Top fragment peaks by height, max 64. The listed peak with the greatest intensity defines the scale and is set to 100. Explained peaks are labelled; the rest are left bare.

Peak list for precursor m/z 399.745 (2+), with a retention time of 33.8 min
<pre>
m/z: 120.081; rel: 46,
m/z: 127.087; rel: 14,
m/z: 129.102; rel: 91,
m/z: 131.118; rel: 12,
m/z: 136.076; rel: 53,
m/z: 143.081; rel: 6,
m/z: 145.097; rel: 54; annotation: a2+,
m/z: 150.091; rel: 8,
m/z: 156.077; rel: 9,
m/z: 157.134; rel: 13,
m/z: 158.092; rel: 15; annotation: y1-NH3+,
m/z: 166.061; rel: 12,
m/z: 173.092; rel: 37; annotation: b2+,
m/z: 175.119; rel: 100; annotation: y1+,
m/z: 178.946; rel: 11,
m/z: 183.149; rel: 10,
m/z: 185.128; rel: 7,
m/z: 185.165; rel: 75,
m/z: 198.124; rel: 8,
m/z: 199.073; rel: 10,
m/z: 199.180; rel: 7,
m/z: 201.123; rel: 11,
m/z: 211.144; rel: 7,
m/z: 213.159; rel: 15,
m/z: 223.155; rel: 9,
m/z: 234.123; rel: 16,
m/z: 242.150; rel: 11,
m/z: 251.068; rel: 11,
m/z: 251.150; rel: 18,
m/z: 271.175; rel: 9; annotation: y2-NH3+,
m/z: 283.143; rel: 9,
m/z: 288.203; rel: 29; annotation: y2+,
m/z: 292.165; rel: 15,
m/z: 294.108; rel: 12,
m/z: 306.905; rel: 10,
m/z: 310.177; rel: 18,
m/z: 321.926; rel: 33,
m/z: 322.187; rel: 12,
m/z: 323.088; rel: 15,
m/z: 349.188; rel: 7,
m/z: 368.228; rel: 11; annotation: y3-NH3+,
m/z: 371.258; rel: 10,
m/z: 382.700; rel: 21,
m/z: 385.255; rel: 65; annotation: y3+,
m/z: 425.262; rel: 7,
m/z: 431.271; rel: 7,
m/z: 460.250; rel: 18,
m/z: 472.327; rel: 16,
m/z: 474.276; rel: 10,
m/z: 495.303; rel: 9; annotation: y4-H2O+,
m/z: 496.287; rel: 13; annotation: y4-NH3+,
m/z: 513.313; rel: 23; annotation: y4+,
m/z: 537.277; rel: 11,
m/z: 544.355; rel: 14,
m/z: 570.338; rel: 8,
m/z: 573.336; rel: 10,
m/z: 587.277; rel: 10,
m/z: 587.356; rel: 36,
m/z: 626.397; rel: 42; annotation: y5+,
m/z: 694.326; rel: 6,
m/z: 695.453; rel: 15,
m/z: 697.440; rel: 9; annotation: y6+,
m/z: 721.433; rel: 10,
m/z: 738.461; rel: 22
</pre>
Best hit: TALQPLR
How sure: confident
Close rivals: none
Formula: C35H63N11O10; Monoisotopic mass: 797.4759 Da; Bonds covered: 6 of 6; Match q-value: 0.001; Order not fixed by the main ion series: none

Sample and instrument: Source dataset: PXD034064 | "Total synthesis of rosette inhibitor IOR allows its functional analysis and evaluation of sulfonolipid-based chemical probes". Peptides were produced with trypsin as the protease.